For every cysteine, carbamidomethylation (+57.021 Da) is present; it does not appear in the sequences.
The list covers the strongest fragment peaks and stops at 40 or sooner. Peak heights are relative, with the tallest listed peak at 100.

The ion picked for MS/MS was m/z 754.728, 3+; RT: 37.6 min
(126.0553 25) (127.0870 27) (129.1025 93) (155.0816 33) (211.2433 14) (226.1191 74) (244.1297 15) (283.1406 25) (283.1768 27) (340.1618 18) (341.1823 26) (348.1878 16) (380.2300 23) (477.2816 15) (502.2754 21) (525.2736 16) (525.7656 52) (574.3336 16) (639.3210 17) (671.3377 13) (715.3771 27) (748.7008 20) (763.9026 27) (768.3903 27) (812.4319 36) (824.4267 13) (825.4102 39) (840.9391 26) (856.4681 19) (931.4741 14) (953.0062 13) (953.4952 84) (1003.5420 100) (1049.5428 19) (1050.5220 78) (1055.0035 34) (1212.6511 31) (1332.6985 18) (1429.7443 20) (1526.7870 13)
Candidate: GGNKPQGPPPPGKPQGPPPQ[Deamidated]GGSK
Confidence in the match: 0.90
PTMs: deamidation on Q20
Formula: C99H156N30O31
Protein match: Basic salivary proline-rich protein 2 (PRB2, P02812)
Residues whose order the peaks leave open: G1-K4, P5-Q6, P11-K13, P14-Q15, P18-Q20, G21-K24
Peak assignments: {"y4": 348.1878, "y7": 671.3377, "y8": 768.3903, "y9": 825.4102, "y11": 1050.5220, "y11²⁺": 525.7656, "y14": 1332.6985, "y15": 1429.7443, "y15²⁺": 715.3771, "y16": 1526.7870, "y16²⁺": 763.9026, "y17²⁺": 812.4319, "y18²⁺": 840.9391, "y20²⁺": 953.4952, "b7": 639.3210, "b13": 1212.6511, "y1-H2O": 129.1025, "b4-NH3": 340.1618, "b6-NH3²⁺": 283.1406, "int(GP-CO)": 127.0870, "int(GP)": 155.0816, "int(PQ)": 226.1191, "int(PGK)": 283.1768, "int(PPGK)": 380.2300, "int(PPPGK)": 477.2816, "int(PPPPGK)": 574.3336}

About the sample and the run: Species of origin: Homo sapiens. Recorded for this sample: material: stimulated saliva; extract: LysC and trypsin digest; method: nano-LC C18 reversed phase, Q Exactive HF, top12 DDA HCD. Fragmentation used: HCD.